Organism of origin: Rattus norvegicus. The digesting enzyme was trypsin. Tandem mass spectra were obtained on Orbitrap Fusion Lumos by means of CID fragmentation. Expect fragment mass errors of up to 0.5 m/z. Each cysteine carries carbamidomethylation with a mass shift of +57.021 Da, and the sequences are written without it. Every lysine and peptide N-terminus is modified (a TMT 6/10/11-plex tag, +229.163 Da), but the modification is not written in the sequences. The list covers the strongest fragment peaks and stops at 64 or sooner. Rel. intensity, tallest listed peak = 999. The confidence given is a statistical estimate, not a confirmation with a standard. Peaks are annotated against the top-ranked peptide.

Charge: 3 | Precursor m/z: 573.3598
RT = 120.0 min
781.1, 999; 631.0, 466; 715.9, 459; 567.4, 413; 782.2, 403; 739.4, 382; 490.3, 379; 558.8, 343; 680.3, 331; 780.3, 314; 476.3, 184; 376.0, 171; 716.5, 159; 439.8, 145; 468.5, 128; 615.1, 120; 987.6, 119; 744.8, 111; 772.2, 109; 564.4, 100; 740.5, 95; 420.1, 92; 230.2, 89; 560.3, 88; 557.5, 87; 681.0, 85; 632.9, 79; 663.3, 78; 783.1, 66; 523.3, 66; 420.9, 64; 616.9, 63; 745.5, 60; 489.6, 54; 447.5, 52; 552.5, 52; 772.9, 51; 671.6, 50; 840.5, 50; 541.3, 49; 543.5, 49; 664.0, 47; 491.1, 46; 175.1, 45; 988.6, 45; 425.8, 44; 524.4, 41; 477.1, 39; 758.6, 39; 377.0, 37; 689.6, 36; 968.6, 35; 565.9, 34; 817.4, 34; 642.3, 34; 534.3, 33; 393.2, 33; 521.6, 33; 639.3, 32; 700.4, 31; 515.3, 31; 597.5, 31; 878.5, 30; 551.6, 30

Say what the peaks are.
175.1 y1, 376.0 b2^2, 393.2 b1, 439.8 b3^2, 476.3 y9-17^2 or y9-18^2, 490.3 b4^2, 567.4 p-18^3, 631.0 b7^2, 642.3 y6, 663.3 y10^2, 680.3 b8^2, 715.9 b9^2, 739.4 y7, 740.5 y7 M+1, 840.5 y8, 878.5 b3, 968.6 y9

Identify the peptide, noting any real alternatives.
YKQTPALVALR (secure, 99%)